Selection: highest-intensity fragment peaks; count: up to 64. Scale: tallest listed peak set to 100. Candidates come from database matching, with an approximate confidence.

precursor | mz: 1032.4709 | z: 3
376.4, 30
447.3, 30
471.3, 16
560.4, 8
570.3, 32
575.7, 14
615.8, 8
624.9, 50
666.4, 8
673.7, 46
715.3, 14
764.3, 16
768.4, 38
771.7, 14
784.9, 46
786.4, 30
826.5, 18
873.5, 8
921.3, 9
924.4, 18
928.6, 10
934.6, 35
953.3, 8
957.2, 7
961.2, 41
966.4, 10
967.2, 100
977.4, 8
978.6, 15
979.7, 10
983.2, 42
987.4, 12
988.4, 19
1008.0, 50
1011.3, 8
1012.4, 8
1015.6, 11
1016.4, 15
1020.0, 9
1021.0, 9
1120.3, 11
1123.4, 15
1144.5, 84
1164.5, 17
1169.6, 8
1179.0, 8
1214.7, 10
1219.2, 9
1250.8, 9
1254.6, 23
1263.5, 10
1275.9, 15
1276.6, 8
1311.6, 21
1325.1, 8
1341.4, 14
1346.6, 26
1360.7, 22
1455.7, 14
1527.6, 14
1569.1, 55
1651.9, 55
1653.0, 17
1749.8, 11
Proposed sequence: (tmt)-LQVPTPEEMSNLT(ph)PES(ph)S(ph)PELAK(tmt) - near certain
Mods: a TMT 6/10/11-plex tag on the N-terminus, phosphorylation on T13, phosphorylation on S16, phosphorylation on S17 and a TMT 6/10/11-plex tag on K22 | Molecular formula: C119[13C]8H212N27[15N]2O51P3S | Theoretical neutral mass: 3094.4030 Da | Mass error: -3.9 ppm | Protein: Serine/threonine-protein kinase BRSK2 (BRSK2, Q8IWQ3) | Taxon: Homo sapiens
Labelled peaks:
376.4,y1
447.3,y2
560.4,y3
786.4,y5
953.3,y6
1120.3,y7
1346.6,y9
673.7,y9^2+
1527.6,y10
764.3,y10^2+
921.3,y13^2+
987.4,y14^2+
1164.5,y17^2+
1263.5,y19^2+
471.3,b2
570.3,b3
768.4,b5
1123.4,b8
1254.6,b9
1455.7,b11
784.9,b12^2+
1749.8,b13
924.4,b14^2+
988.4,b15^2+
1325.1,b20^2+
1360.7,b21^2+
624.9,y9-98^2+
715.3,y10-98^2+
977.4,b7-17
1651.9,b13-98
826.5,b13-98^2+
1275.9,b20-98^2+
1311.6,b21-98^2+
1653.0,b13-98 M+1

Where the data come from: Sampled organism(s): Homo sapiens. Sample conditions: strain: HEK293T; material: cells; extract: phosphopeptide enrichment (Fe-NTA); fraction: 4. The digestion used trypsin. The instrument in this experiment was Orbitrap Fusion Lumos; ions were fragmented by CID. Low-resolution MS/MS; allow 0.5 m/z on fragment masses.